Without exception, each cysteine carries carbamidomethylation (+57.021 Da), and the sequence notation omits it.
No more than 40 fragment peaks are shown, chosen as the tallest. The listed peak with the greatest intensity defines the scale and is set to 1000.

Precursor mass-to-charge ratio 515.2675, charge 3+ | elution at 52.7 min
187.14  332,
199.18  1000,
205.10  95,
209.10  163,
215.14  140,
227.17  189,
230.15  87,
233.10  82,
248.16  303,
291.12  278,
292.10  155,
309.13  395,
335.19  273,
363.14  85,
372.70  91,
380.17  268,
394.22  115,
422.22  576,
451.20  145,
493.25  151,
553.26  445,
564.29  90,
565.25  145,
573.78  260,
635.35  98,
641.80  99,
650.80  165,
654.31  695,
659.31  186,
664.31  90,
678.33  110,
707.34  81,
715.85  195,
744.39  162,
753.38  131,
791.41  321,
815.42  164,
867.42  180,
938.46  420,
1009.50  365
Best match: LLGNHAANVTMSSTK
Probability: 99%
Not ruled out: -
Modifications: none
Formula: C64H110N20O22S
Theoretical neutral mass: 1542.7824 Da
Mass error: -1.1 ppm
Explained intensity: 74%
Backbone bonds with an ion: 12 of 14
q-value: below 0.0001
Source protein: 3-oxoacyl-[acyl-carrier-protein] synthase 2 (fabF, Q5LR60)
Taxon: Ruegeria pomeroyi
Precursor neutral mass: 1542.781 Da
Order not shown by the fragments: G3-N4, T14-K15
Assigned peaks:
mz,ion
248.16,y_2
335.19,y_3
422.22,y_4
553.26,y_5
654.31,y_6
753.38,y_7
867.42,y_8
938.46,y_9
1009.50,y_10
573.78,y_11^2
659.31,y_13^2
715.85,y_14^2
227.17,b_2
791.41,b_8
230.15,y_2-H2O
650.80,y_13-NH3^2
707.34,y_14-NH3^2
199.18,a_2
205.10,internal-TM-CO
209.10,internal-HA
233.10,internal-TM
309.13,internal-GNH
380.17,internal-GNHA

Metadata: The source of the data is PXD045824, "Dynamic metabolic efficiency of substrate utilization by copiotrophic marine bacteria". Species listed for the study: Alteromonas macleodii and Ruegeria pomeroyi DSS-3. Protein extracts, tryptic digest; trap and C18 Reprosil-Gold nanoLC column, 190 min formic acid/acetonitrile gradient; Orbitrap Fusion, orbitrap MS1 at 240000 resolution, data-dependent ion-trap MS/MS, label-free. Recorded for this sample: strain: DSS-3; material: cells; medium: acetate. Proteolytic enzyme: trypsin. Source instrument: Orbitrap Fusion.